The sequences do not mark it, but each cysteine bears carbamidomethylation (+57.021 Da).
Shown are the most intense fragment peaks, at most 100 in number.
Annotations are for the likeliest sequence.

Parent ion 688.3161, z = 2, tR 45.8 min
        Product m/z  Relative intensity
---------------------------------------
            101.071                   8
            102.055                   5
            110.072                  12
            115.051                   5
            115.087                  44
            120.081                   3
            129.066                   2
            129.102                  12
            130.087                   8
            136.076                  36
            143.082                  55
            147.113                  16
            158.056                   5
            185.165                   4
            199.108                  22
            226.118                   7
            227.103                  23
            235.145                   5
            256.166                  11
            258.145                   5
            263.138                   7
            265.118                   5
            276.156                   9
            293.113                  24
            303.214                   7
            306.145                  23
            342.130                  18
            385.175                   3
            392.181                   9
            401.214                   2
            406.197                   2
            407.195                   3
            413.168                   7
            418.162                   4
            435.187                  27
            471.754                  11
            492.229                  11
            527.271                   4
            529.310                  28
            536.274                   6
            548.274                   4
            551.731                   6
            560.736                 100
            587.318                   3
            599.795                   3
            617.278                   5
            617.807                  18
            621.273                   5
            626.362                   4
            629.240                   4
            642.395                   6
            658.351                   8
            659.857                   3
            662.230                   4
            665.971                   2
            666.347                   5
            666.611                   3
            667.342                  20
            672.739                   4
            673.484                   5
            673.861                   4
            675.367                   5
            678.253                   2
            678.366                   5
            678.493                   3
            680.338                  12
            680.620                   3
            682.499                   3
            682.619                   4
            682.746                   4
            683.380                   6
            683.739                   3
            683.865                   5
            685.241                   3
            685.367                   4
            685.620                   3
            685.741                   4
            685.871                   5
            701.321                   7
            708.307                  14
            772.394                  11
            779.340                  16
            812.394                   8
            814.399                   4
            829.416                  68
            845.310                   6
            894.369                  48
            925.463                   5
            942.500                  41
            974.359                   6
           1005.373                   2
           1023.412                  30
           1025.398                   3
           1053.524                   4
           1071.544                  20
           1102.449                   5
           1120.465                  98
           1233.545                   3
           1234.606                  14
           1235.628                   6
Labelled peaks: y1+ 147.113; y2+ 276.156; y4+ 492.229; y5+ 621.273; y6+ 708.307; y7+ 779.340; y8+ 894.369; y9+ 1023.412; y10+ 1120.465; y10++ 560.736; y11+ 1233.545; y11++ 617.278; b1+ 143.082; b2+ 256.166; y1-H2O+ 129.102; y1-NH3+ 130.087; y2-H2O+ 258.145; y10-H2O+ 1102.449; y10-H2O++ 551.731; a1+ 115.087; internal PE-CO 199.108; internal PE 227.103; internal PED 342.130; internal PEDA 413.168; internal PEDASE 629.240; Imm-E 102.055
Candidates, best first:
* (carb)-VIPEDASESEEK, firm
PTMs: carbamylation on the N-terminus
Molecular formula: C56H90N14O26
Monoisotopic mass: 1374.6151 Da
Precursor mass error: +1.9 ppm
Intensity explained: 48%
Backbone bonds with an ion: 10 of 11
Order not fixed by the main ion series: S9-E10

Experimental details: The sample originates from Homo sapiens. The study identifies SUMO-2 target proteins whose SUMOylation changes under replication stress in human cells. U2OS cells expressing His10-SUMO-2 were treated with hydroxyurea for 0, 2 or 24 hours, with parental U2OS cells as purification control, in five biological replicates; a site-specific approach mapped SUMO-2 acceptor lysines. Sample conditions: strain: U2OS; treatment: untreated; time: 0 h; extract: His10-SUMO-2 conjugate purification (denaturing). The proteins underwent trypsin digestion. Fragmentation mode: HCD.